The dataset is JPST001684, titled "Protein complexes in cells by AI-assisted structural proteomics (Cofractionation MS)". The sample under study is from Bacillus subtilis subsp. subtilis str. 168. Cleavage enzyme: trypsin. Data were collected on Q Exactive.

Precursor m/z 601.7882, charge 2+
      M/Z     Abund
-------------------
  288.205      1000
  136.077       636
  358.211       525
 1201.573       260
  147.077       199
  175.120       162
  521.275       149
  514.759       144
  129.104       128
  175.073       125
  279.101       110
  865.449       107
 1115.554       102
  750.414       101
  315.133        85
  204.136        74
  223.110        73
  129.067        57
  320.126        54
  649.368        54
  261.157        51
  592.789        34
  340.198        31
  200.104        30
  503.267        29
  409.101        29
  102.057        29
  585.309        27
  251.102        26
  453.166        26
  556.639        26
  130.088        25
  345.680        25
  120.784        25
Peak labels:
* 129.104 = y1-H2O
* 130.088 = y1-NH3
* 136.077 = immonium Y
* 147.077 = a2
* 175.073 = b2
* 204.136 = y2
* 261.157 = y3
* 279.101 = int. YD
* 320.126 = b3-H2O
* 340.198 = y4-H2O
* 358.211 = y4
* 453.166 = b4
* 514.759 = y9++
* 521.275 = y5
* 592.789 = precursor-H2O++
* 649.368 = y6
* 750.414 = y7
* 865.449 = y8
* 1115.554 = y10
Interpretation: SSYDTKYPGGK (99%)
Chemical formula: C53H79N13O19 | Mass error: +0.3 ppm | Matched intensity: 59% | Cleavages seen: 9 of 10 | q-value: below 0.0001 | Source protein: 1-phosphofructokinase (fruK, O31714) | Location: 28-38 | Protein's organism: Bacillus subtilis | Measured neutral mass: 1201.562 Da | Stretches of unproven order: G10-K11